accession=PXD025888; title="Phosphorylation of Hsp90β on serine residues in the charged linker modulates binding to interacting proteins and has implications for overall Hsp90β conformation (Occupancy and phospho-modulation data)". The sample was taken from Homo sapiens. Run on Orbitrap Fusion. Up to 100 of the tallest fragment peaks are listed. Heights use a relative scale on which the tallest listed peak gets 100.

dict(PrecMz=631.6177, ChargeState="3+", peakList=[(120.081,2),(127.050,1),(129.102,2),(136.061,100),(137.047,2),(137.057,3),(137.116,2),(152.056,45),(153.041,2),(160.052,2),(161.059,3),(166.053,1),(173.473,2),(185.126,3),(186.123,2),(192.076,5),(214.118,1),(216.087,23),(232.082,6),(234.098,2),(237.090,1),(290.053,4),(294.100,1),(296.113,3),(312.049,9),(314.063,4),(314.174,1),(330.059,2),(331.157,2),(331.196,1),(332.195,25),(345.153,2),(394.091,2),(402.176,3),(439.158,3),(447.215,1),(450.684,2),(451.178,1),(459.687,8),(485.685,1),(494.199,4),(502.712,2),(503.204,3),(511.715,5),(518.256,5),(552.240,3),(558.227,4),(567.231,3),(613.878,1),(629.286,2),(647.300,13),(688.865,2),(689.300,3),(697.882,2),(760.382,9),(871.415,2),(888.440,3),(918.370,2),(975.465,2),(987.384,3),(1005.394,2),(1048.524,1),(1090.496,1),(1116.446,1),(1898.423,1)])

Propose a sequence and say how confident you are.
[Acetyl]-SGDHLHNDSQIEADFR[Label:13C(6)15N(4)] (very high, 99%)

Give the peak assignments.
185.126,y_1
332.195,y_2
447.215,y_3
518.256,y_4
647.300,y_5
760.382,y_6
888.440,y_7
975.465,y_8
1090.496,y_9
439.158,b_4
552.240,b_5
689.300,b_6
345.153,b_6 2+
402.176,b_7 2+
918.370,b_8
459.687,b_8 2+
1005.394,b_9
503.204,b_9 2+
567.231,b_10 2+
629.286,y_5-H2O
871.415,y_7-NH3
450.684,b_8-H2O 2+
451.178,b_8-NH3 2+
987.384,b_9-H2O
494.199,b_9-H2O 2+
1116.446,b_10-NH3
558.227,b_10-H2O 2+
314.174,internal-IEA
120.081,imm F

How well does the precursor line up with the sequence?
Calculated m/z 631.6181 implies an error of -0.6 ppm.